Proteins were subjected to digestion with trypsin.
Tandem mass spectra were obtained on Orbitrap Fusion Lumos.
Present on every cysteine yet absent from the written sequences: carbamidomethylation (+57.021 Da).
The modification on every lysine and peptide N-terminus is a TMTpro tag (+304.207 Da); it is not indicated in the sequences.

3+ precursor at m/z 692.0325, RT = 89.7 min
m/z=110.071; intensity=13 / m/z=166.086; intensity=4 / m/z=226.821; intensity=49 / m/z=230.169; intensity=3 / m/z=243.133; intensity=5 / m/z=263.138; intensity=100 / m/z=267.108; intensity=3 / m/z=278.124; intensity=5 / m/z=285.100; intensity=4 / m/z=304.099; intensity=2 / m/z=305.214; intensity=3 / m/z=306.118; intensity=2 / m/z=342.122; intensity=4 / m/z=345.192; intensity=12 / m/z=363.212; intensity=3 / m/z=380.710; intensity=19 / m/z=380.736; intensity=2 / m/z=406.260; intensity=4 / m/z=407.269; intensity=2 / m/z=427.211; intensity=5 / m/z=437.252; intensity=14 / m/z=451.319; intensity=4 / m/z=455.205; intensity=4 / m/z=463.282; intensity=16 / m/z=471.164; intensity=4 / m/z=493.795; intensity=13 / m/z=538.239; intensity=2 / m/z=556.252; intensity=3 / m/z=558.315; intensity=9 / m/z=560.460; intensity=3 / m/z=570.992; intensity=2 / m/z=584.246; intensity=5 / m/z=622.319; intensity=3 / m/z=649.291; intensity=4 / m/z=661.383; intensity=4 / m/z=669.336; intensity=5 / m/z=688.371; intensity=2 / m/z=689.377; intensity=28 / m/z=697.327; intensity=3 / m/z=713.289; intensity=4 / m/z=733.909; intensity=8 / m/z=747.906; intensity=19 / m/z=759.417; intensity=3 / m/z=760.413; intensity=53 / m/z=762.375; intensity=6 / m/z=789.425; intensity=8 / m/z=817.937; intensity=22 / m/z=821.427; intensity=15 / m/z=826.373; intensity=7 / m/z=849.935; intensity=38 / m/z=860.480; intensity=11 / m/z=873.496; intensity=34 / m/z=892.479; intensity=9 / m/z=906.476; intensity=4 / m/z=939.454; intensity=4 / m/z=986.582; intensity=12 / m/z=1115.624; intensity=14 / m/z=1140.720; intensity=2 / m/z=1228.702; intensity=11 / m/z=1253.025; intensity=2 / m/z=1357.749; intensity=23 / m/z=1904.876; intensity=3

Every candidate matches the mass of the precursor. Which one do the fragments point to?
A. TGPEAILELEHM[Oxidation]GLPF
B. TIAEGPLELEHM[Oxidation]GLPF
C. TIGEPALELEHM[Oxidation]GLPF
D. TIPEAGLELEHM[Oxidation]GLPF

A - TGPEAILELEHM[Oxidation]GLPF. Matching b and y ions: 15 for A, 12 for B, 12 for C and 12 for D.

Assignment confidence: high, 98%
Explained peaks: 110.071 -> imm H; 166.086 -> y(1); 243.133 -> int LE; 263.138 -> y(2); 267.108 -> int EH; 285.100 -> int HM[Oxidation]; 305.214 -> tag ion; 342.122 -> int HM[Oxidation]G; 406.260 -> b(1); 455.205 -> int HM[Oxidation]GL; 463.282 -> b(2); 471.164 -> int EHM[Oxidation]G; 661.383 -> a(4); 689.377 -> b(4); 747.906 -> b(11)^2+; 760.413 -> b(5); 821.427 -> b(12)^2+; 849.935 -> b(13)^2+; 873.496 -> b(6); 906.476 -> b(14)^2+; 986.582 -> b(7); 1115.624 -> b(8); 1228.702 -> b(9); 1357.749 -> b(10)